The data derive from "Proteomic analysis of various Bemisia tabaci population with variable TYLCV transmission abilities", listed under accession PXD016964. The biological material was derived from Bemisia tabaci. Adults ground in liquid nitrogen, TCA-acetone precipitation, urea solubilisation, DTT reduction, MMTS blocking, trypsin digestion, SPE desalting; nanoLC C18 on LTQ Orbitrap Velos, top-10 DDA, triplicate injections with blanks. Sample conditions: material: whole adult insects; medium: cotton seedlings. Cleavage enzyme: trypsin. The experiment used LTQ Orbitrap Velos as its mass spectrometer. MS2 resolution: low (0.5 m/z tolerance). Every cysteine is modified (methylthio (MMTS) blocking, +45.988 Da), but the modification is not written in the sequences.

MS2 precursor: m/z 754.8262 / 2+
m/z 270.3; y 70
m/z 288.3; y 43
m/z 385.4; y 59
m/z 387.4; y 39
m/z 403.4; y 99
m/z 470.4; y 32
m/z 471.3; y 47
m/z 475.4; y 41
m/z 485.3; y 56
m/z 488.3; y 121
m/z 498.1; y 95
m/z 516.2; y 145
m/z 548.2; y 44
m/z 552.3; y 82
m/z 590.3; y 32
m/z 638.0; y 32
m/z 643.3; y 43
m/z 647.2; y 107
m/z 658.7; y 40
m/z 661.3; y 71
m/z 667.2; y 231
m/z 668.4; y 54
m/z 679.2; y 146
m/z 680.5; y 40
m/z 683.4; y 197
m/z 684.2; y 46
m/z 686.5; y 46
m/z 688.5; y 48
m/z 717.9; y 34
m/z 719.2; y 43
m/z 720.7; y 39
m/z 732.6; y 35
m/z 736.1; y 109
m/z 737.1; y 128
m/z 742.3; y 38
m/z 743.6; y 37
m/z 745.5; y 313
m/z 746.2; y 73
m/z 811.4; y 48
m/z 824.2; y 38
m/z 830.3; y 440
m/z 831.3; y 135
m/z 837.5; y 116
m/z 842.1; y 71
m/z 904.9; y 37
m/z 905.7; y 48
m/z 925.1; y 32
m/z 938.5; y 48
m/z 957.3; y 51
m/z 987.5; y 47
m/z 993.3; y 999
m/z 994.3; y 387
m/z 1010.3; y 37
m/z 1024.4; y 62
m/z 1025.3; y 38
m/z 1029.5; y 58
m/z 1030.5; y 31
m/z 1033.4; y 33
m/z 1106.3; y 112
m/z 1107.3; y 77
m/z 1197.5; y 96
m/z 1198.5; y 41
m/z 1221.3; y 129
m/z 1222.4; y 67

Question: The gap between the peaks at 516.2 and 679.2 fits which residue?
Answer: The distance between the peaks is 163.0, which fits the residue mass of tyrosine (Y), 163.1.

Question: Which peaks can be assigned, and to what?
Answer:
mz,ion
488.3,a5 or y7-H2O^2+
498.1,b5-H2O
516.2,b5
552.3,y4
661.3,b6-H2O
667.2,y5
668.4,y5 M+1
679.2,b6
745.5,precursor-H2O^2+
824.2,b7-H2O
830.3,y6
831.3,y6 M+1
957.3,b8
993.3,y7
994.3,y7 M+1
1106.3,y8
1107.3,y8 M+1
1221.3,y9
1222.4,y9 M+1

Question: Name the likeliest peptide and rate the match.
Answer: TGEDIYYDFEEK
Probability: 0.99

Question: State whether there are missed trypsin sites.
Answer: None present.